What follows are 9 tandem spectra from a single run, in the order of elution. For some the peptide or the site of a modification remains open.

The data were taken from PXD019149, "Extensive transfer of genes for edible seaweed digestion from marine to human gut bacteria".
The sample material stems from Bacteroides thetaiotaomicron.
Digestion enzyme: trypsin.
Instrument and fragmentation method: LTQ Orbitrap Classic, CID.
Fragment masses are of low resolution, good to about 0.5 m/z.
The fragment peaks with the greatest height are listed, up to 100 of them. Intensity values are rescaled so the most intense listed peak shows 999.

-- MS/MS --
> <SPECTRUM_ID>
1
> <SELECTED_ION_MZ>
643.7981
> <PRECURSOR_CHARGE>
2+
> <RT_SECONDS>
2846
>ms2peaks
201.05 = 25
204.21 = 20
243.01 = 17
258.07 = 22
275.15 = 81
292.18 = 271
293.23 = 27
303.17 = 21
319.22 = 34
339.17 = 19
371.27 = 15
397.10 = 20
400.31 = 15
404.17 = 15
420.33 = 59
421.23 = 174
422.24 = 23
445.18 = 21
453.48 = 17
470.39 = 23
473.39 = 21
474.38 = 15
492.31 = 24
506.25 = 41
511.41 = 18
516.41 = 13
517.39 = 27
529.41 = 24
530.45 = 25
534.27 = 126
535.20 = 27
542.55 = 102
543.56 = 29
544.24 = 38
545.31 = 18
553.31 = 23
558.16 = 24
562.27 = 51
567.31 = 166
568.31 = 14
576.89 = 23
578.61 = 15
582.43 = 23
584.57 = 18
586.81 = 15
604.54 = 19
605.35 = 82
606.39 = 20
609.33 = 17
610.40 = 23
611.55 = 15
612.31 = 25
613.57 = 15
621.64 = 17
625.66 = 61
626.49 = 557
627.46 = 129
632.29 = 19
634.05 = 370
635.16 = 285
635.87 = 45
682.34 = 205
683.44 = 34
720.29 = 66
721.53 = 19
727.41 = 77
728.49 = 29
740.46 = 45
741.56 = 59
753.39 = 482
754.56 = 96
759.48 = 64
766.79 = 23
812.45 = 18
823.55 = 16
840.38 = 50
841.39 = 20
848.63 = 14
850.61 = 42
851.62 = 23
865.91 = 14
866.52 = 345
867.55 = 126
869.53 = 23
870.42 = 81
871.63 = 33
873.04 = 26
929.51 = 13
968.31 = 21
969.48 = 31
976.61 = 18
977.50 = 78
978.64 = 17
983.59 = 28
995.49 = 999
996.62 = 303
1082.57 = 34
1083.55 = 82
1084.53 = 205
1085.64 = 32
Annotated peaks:
204.21: y2 +GK
319.22: y3 +N(deam)
420.33: y4 +T
567.31: y5 +F
682.34: y6 +D
753.39: y7 +A
866.52: y8 +I
995.49: y9 +E
562.27: y10++ +Q
292.18: b2 +YQ
421.23: b3 +E
534.27: b4 +I
605.35: b5 +A
720.29: b6 +D
1083.55: b9 +FTN(deam)
977.50: y9-H2O
275.15: b2-NH3
517.39: b4-NH3
506.25: a4
422.24: b3 isotope
535.20: b4 isotope
568.31: y5 isotope
606.39: b5 isotope
683.44: y6 isotope
754.56: y7 isotope
867.55: y8 isotope
978.64: y9-H2O isotope
996.62: y9 isotope
Proposed peptide: YQEIADFTN(deam)GK
Estimated probability: 98%

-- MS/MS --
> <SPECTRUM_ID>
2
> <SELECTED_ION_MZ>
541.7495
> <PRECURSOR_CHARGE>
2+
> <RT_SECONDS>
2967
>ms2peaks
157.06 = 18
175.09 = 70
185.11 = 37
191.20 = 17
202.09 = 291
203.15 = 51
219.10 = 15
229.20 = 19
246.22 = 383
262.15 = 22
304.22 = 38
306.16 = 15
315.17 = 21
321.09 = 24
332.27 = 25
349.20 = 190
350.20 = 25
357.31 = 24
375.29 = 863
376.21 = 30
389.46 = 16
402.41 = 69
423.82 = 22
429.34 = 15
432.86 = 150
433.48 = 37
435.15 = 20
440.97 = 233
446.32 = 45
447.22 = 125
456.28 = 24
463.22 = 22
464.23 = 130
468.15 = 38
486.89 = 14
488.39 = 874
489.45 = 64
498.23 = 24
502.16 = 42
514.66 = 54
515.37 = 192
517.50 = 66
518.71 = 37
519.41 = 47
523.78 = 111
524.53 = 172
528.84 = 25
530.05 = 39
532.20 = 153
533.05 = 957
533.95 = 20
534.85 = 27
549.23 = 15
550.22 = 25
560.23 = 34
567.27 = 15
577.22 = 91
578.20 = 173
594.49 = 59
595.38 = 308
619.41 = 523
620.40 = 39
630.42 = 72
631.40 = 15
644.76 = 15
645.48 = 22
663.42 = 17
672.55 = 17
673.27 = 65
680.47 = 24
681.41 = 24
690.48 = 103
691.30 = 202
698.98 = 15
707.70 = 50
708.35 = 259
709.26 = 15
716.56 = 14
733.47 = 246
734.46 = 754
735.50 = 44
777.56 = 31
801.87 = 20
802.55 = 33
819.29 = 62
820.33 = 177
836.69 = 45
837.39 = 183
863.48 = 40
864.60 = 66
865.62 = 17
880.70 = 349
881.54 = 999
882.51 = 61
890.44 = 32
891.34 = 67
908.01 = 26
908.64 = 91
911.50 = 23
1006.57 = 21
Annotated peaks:
175.09: y1 +R
246.22: y2 +A
375.29: y3 +E
488.39: y4 +L
619.41: y5 +M
734.46: y6 +N(deam)
881.54: y7 +F
202.09: b2 +SN
349.20: b3 +F
464.23: b4 +N(deam)
595.38: b5 +M
708.35: b6 +L
837.39: b7 +E
357.31: y3-H2O
863.48: y7-H2O
185.11: b2-NH3
332.27: b3-NH3
446.32: b4-H2O
447.22: b4-NH3
577.22: b5-H2O
578.20: b5-NH3
690.48: b6-H2O
691.30: b6-NH3
820.33: b7-NH3
890.44: b8-H2O
891.34: b8-NH3
533.05: precursor-H2O++
350.20: b3 isotope
376.21: y3 isotope
489.45: y4 isotope
620.40: y5 isotope
709.26: b6 isotope
735.50: y6 isotope
882.51: y7 isotope
Proposed peptide: SNFN(deam)MLEAR
Estimated probability: 95%

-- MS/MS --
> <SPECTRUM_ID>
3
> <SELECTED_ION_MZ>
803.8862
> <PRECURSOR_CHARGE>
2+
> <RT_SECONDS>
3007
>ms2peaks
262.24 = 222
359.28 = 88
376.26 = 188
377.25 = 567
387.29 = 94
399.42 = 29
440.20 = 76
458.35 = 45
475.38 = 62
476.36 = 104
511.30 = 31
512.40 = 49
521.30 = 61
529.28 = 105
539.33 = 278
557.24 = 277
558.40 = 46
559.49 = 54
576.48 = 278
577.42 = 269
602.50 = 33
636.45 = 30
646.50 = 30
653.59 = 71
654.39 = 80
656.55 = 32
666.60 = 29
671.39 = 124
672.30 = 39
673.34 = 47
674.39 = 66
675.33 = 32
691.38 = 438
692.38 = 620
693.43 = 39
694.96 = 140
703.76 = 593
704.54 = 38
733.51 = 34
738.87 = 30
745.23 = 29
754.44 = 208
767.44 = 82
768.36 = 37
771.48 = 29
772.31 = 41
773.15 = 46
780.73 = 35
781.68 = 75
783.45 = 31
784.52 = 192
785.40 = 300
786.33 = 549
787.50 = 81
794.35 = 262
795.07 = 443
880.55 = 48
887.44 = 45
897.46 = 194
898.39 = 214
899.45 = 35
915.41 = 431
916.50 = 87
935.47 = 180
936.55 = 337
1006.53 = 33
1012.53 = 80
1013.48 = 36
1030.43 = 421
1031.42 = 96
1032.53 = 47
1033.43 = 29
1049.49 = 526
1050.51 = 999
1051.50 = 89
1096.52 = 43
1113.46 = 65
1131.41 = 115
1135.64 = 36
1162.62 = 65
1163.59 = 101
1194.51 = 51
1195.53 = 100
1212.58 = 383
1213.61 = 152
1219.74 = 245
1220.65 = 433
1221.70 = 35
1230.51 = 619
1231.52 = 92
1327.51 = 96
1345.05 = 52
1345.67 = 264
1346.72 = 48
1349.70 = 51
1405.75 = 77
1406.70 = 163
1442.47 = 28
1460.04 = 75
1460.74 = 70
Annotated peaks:
262.24: y2 +DK
377.25: y3 +N(deam)
476.36: y4 +V
692.38: y6 +DT
936.55: y8 +MI
1050.51: y9 +N
1163.59: y10 +I
1220.65: y11 +G
1349.70: y12 +E
1406.70: y13 +G
703.76: y13++
754.44: y14++ +T
387.29: b4
557.24: b6 +GI
671.39: b7 +N
915.41: b9 +MI
1030.43: b10 +D
1131.41: b11 +T
1230.51: b12 +V
1345.67: b13 +N(deam)
1460.74: b14 +D
458.35: y4-H2O
674.39: y6-H2O
694.96: y13-H2O++
539.33: b6-H2O
654.39: b7-NH3
784.52: b8-H2O
785.40: b8-NH3
897.46: b9-H2O
898.39: b9-NH3
1012.53: b10-H2O
1113.46: b11-H2O
1212.58: b12-H2O
529.28: a6
359.28: a4 or y3-H2O
795.07: precursor-H2O++
558.40: b6 isotope
672.30: b7 isotope
693.43: y6 isotope
899.45: b9-NH3 isotope
916.50: b9 isotope
1031.42: b10 isotope
1051.50: y9 isotope
1221.70: y11 isotope
1231.52: b12 isotope
1346.72: b13 isotope
Proposed peptide: VTGEGINMIDTVN(deam)DK
Estimated probability: 98%

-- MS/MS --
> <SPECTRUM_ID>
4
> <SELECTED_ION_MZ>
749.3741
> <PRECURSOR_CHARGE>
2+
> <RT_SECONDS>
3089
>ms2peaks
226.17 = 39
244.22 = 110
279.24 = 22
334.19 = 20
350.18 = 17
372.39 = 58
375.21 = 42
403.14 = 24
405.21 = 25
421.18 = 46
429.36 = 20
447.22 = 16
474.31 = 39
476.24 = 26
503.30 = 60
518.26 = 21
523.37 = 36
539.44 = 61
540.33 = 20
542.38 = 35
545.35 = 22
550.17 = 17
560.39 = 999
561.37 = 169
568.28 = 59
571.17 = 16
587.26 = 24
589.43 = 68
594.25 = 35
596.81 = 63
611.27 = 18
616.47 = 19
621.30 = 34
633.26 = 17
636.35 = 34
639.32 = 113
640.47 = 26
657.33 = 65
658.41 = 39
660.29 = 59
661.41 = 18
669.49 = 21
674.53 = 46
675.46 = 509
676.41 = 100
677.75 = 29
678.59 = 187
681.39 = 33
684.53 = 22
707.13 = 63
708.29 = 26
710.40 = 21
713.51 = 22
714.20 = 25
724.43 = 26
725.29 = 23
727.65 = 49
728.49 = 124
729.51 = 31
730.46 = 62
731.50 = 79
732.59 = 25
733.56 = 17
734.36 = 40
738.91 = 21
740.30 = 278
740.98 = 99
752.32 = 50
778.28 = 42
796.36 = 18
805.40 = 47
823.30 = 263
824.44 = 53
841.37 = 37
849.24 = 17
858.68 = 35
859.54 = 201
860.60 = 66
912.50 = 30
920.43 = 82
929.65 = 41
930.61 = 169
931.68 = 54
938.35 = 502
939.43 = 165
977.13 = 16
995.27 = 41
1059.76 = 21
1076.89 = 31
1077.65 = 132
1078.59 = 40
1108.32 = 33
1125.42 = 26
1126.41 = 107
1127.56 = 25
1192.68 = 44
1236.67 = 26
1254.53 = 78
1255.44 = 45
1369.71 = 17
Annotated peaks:
244.22: y2 +PK
372.39: y3 +K
503.30: y4 +M
560.39: y5 +G
675.46: y6 +N(deam)
859.54: y8 +LA
930.61: y9 +A
1077.65: y10 +F
1192.68: y11 +D
678.59: y12++ +Y
421.18: b4
568.28: b5 +F
639.32: b6 +A
752.32: b7 +L
823.30: b8 +A
938.35: b9 +N(deam)
1126.41: b11 +GM
1254.53: b12 +K
226.17: y2-H2O
542.38: y5-H2O
657.33: y6-H2O
728.49: y7-H2O
403.14: b4-H2O
621.30: b6-H2O
734.36: b7-H2O
805.40: b8-H2O
920.43: b9-H2O
1236.67: b12-H2O
740.30: precursor-H2O++
561.37: y5 isotope
640.47: b6 isotope
676.41: y6 isotope
824.44: b8 isotope
860.60: y8 isotope
931.68: y9 isotope
939.43: b9 isotope
1078.59: y10 isotope
1127.56: b11 isotope
1255.44: b12 isotope
Proposed peptide: AAYDFALAN(deam)GMKPK
Estimated probability: 99%

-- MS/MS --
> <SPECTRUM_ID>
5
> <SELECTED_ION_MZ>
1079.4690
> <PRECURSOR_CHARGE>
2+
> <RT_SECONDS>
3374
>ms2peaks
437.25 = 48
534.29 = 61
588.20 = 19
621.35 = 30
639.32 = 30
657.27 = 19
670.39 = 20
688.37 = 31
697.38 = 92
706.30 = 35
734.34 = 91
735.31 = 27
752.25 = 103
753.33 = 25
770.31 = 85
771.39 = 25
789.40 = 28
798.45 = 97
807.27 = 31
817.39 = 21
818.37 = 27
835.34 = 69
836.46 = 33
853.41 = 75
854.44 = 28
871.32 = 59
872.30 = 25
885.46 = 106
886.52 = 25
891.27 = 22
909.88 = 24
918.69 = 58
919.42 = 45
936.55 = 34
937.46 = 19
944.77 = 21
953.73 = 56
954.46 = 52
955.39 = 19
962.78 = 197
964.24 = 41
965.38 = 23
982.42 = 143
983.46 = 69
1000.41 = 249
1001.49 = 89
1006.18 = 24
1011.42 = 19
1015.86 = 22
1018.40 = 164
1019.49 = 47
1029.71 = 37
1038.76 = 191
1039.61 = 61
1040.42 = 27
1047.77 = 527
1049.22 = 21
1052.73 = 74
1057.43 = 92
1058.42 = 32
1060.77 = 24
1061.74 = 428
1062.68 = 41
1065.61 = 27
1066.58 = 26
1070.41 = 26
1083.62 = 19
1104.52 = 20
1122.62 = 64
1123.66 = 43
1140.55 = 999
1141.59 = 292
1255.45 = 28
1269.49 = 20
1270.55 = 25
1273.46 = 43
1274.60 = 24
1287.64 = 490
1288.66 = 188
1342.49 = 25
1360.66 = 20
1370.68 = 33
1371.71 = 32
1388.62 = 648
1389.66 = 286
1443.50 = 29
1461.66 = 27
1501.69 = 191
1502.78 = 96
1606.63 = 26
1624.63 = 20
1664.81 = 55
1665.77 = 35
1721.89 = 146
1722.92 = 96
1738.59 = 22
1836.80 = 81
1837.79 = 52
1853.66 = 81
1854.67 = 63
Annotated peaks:
534.29: y5
697.38: y6 +Y
798.45: y7 +T
885.46: y8 +S
1140.55: y11 +GPT
1287.64: y12 +F
1388.62: y13 +T
1501.69: y14 +L
1664.81: y15 +Y
1721.89: y16 +G
962.78: y18++ +SN(deam)
1006.18: y19++ +S
437.25: b4
657.27: b6 +GY
770.31: b7 +L
871.32: b8 +T
1018.40: b9 +F
1273.46: b12 +GPT
1360.66: b13 +S
1461.66: b14 +T
1624.63: b15 +Y
1853.66: b17 +ND
1065.61: y10-H2O
1122.62: y11-H2O
1270.55: y12-NH3
1370.68: y13-H2O
639.32: b6-H2O
752.25: b7-H2O
853.41: b8-H2O
1000.41: b9-H2O
1057.43: b10-H2O
1606.63: b15-H2O
1836.80: y17 or b17-NH3
771.39: b7 isotope
872.30: b8 isotope
886.52: y8 isotope
1019.49: b9 isotope
1123.66: y11-H2O isotope
1141.59: y11 isotope
1274.60: b12 isotope
1288.66: y12 isotope
1389.66: y13 isotope
1502.78: y14 isotope
1665.77: y15 isotope
1722.92: y16 isotope
1854.67: b17 isotope
Proposed peptide: M(ox)SSN(deam)GYLTFGPTSTYNDGTK
Estimated probability: 98%

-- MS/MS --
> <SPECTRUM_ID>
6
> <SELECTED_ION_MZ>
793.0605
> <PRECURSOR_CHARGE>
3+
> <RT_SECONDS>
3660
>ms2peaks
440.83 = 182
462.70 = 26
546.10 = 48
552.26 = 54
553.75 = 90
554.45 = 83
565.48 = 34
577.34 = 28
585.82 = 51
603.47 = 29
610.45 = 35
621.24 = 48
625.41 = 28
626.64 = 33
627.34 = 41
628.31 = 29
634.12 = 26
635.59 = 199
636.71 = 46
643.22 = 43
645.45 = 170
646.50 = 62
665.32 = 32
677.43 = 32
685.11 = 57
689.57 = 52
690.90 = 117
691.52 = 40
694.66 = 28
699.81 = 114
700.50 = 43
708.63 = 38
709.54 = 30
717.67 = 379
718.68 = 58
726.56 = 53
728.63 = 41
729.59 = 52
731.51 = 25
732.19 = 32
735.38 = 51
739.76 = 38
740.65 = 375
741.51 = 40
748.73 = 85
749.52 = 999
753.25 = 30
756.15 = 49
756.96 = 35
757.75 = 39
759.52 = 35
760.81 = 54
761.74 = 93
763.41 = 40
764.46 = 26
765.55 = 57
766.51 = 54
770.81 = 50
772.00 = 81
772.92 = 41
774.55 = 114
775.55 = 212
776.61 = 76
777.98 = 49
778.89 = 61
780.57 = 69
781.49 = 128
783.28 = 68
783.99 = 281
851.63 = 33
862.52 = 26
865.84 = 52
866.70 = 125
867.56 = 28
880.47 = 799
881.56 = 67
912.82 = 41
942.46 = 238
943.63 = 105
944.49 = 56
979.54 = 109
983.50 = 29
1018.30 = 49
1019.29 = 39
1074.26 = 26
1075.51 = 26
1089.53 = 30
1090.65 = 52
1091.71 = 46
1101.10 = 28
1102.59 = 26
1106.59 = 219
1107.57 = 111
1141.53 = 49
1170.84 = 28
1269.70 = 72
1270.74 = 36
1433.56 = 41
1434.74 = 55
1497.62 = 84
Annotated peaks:
625.41: y5
783.28: y7 +GT
880.47: y8 +P
440.83: y8++
979.54: y9 +V
699.81: b12++
1497.62: b13 +V
749.52: b13++
690.90: b12-H2O++
740.65: b13-H2O++
881.56: y8 isotope
Proposed peptide: HLQ(deam)TYVNNLNSLVPGTEYEGK
Estimated probability: 15%
Not ruled out: HLQTYVN(deam)NLNSLVPGTEYEGK - 10%; HLQTYVNNLN(deam)SLVPGTEYEGK - 10%; HLQTYVNN(deam)LNSLVPGTEYEGK - 5%; something unlisted - 60%
The doubt is over which residue is modified.

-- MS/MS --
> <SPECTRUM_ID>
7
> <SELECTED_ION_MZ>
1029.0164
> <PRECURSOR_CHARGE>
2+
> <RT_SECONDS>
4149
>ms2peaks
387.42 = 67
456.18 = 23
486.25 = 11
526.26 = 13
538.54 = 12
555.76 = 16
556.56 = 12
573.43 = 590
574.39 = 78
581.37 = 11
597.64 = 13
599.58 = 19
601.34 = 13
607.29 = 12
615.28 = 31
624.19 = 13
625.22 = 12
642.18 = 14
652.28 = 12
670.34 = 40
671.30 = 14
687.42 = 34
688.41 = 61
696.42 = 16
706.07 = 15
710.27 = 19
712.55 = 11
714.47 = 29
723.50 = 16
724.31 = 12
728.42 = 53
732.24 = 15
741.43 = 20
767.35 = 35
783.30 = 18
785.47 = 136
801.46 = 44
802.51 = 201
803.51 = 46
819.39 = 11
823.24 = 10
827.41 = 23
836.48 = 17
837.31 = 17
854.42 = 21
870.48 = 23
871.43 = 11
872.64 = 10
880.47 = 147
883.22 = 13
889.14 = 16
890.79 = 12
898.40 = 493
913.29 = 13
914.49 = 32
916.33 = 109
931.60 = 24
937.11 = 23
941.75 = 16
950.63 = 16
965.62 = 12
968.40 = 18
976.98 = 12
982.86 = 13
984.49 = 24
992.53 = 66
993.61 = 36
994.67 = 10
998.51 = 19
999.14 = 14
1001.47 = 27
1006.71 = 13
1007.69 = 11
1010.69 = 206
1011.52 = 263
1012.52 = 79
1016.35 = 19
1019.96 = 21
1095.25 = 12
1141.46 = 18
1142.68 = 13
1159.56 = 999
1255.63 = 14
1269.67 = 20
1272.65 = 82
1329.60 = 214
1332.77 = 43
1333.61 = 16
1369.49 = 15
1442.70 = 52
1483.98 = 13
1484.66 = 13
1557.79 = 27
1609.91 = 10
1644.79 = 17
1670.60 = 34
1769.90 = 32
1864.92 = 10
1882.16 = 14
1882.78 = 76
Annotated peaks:
387.42: y3 +VIR
573.43: y5 +GE
688.41: y6 +N(deam)
802.51: y7 +N
931.60: y8 +E
1159.56: y10 +MP
1272.65: y11 +I
1329.60: y12 +G
1442.70: y13 +L
1557.79: y14 +D
937.11: y17++ +IDS
615.28: b6
728.42: b7 +L
785.47: b8 +G
898.40: b9 +I
1670.60: b16
1769.90: b17 +V
1882.78: b18 +I
670.34: y6-H2O
914.49: y8-NH3
1010.69: y9-H2O
984.49: y18-H2O++
767.35: b8-H2O
870.48: a9
1001.47: a10
880.47: b9-H2O or y16++
1011.52: b10-H2O or y9-NH3
1019.96: precursor-H2O++
574.39: y5 isotope
671.30: y6-H2O isotope
803.51: y7 isotope
Proposed peptide: AIIDSDLGIMPENN(deam)GEVIR
Estimated probability: 95%

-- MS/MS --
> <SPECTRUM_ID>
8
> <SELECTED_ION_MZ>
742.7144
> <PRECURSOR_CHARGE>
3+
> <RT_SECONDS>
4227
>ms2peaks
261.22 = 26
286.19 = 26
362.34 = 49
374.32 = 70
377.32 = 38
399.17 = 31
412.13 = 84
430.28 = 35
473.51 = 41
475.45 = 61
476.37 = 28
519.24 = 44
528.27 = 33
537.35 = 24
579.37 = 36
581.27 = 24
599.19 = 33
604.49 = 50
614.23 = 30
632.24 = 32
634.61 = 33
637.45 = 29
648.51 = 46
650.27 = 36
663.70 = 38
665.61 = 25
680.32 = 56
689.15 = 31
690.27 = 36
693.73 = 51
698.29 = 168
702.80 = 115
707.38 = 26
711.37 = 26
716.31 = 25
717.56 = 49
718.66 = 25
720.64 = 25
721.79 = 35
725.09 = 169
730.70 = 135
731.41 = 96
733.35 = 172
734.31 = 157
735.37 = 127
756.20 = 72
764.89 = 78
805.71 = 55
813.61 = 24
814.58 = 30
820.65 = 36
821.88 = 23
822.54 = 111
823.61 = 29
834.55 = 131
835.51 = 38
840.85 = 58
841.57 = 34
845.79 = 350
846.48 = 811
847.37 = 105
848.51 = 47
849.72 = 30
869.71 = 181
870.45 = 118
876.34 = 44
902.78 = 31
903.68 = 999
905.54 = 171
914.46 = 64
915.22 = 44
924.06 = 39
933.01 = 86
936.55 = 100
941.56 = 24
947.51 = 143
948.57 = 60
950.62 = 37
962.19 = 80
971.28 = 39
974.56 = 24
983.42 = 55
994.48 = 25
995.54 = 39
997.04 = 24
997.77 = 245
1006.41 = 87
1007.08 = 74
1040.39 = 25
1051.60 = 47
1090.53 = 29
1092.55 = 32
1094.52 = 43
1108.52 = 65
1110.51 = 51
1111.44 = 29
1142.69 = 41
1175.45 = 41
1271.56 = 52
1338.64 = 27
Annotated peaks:
261.22: y2 +NK
822.54: y7
412.13: y7++
1051.60: y9 +TQ
707.38: y12++ +QSF
764.89: y13++ +N(deam)
914.46: y16++ +EAV
1006.41: y18++ +AI
286.19: b3 +TLA
399.17: b4 +I
528.27: b5 +E
599.19: b6 +A
698.29: b7 +V
941.56: b9 +N(deam)Q
1175.45: b11 +SF
702.80: b13++ +TQ
933.01: b17++
905.54: y16-H2O++
962.19: y17-H2O++
823.61: y7 isotope
Proposed peptide: TLAIEAVN(deam)QSFTQSPYLTNK
Estimated probability: 95%

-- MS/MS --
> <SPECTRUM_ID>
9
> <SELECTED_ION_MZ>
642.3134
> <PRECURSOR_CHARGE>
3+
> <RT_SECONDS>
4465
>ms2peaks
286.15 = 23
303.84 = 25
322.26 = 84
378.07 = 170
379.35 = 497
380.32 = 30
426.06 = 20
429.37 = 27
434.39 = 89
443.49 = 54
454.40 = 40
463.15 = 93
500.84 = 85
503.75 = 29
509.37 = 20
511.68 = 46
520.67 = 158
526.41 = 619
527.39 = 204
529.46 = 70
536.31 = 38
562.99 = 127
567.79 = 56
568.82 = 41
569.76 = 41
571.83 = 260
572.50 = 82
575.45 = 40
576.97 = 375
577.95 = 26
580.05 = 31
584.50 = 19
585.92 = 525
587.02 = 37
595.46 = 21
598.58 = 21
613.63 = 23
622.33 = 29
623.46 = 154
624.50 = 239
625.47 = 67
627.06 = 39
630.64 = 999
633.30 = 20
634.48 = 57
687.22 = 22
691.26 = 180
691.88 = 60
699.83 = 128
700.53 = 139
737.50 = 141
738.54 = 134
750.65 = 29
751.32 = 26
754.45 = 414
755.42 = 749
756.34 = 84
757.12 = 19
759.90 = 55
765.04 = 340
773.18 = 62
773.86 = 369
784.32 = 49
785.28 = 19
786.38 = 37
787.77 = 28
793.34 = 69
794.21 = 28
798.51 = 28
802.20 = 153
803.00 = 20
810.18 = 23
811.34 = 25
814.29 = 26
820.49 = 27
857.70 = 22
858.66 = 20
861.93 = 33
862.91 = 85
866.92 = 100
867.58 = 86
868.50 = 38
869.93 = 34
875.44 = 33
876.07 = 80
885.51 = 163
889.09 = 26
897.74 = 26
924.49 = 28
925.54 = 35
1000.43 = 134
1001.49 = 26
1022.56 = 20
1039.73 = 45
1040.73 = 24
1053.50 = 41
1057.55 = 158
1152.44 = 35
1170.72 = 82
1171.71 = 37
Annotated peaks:
322.26: y2 +FR
379.35: y3 +G
526.41: y4 +F
755.42: y6 +N(deam)N
925.54: y8 +GL
463.15: y8++
820.49: y14++
286.15: b3 +ADV
536.31: b5 +LH
786.38: b7 +YS
885.51: b8 +V
1000.43: b9 +D
500.84: b9++
1057.55: b10 +G
1170.72: b11 +L
585.92: b11++
700.53: b13++ +N(deam)N
773.86: b14++ +F
876.07: b16++ +GF
737.50: y6-H2O
434.39: b8-H2O++
576.97: b11-H2O++
765.04: b14-H2O++
866.92: b16-H2O++
520.67: y9++ or b10-H2O++
380.32: y3 isotope
527.39: y4 isotope
756.34: y6 isotope
1001.49: b9 isotope
1171.71: b11 isotope
Proposed peptide: ADVLHYSVDGLN(deam)NFGFR
Estimated probability: 55%
Not ruled out: ADVLHYSVDGLNN(deam)FGFR - 40%
The doubt is over which residue is modified.